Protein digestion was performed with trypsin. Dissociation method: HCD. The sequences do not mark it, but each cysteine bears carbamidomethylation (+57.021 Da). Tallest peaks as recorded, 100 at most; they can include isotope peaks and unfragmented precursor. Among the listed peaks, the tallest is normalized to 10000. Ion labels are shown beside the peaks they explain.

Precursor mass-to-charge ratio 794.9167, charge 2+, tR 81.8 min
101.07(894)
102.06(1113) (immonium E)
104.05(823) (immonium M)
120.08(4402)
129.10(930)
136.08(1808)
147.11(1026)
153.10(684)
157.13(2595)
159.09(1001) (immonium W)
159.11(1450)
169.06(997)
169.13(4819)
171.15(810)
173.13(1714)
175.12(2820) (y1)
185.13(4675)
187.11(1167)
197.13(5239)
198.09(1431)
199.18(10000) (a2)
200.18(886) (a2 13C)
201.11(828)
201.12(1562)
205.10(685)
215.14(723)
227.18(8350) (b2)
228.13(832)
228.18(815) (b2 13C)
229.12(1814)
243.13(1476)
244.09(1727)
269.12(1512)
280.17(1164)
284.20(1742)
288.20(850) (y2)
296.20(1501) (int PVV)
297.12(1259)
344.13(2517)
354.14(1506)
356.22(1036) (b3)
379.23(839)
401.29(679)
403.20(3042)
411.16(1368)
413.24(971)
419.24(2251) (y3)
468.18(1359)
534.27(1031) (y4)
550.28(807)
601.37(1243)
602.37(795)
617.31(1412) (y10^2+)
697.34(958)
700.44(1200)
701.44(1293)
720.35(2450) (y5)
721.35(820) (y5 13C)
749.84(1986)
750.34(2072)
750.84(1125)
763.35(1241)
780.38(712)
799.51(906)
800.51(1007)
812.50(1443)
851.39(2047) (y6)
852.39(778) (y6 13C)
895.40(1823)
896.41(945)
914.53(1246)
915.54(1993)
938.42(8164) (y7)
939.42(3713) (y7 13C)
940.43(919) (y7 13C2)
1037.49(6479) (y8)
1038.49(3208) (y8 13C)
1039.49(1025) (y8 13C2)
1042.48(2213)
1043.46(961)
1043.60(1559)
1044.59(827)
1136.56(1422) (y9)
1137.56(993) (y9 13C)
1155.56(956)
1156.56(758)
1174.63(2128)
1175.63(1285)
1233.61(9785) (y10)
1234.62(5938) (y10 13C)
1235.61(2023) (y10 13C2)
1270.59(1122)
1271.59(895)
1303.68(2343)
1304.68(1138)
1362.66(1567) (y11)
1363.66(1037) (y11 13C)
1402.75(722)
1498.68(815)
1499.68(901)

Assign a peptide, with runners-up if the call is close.
LLEPVVSMWDMLR, probability 99%

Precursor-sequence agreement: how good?
m/z (calc) = 794.9149; error = +2.2 ppm.

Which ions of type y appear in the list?
y1, y2, y3, y4, y5, y6, y7, y8, y9, y10 and y11.

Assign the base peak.
The peak at m/z 199.18 belongs to a2, i.e. the first 2 residues (LL), charge 1+, minus CO.

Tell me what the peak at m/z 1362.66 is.
The annotation at m/z 1362.66 is y11, which stands for the last 11 residues (EPVVSMWDMLR), charge 1+.